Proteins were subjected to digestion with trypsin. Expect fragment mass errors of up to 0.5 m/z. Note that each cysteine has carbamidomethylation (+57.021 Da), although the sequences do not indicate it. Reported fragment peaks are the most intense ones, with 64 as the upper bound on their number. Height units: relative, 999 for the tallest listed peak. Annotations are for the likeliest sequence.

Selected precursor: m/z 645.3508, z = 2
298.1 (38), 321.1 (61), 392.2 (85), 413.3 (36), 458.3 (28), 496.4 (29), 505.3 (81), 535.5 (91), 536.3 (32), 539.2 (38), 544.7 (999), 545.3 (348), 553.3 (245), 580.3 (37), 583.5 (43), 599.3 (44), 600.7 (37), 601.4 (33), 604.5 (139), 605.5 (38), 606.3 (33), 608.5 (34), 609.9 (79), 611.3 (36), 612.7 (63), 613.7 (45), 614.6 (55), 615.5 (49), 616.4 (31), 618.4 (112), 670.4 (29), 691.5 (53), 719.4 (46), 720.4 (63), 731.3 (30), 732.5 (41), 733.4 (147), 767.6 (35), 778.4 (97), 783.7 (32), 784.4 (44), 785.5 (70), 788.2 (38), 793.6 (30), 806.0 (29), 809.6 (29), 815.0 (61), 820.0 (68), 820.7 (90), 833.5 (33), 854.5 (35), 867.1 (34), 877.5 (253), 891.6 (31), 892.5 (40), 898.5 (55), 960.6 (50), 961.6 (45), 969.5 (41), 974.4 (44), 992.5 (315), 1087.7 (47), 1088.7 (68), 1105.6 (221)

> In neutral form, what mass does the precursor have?
Evaluating 2 × (m/z − 1.00728) gives 1288.687 Da.

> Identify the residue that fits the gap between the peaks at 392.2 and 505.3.
The gap is 113.1, which matches leucine or isoleucine (L/I), residue mass 113.1.

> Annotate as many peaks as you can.
y3 +SSK: 321.1
y4 +A: 392.2
y5 +I: 505.3
y6 +V: 604.5
y7 +E: 733.4
y9 +GS: 877.5
y10 +D: 992.5
y11 +L: 1105.6
y11++: 553.3
y12++ +L: 609.9
b3 +ALL: 298.1
b4 +D: 413.3
b8: 785.5
b9 +I: 898.5
b10 +A: 969.5
y10-H2O: 974.4
y11-H2O: 1087.7
b6-H2O: 539.2
y6 isotope: 605.5

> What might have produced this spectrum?
ALLDGSEVIASSK
Est. probability: 99%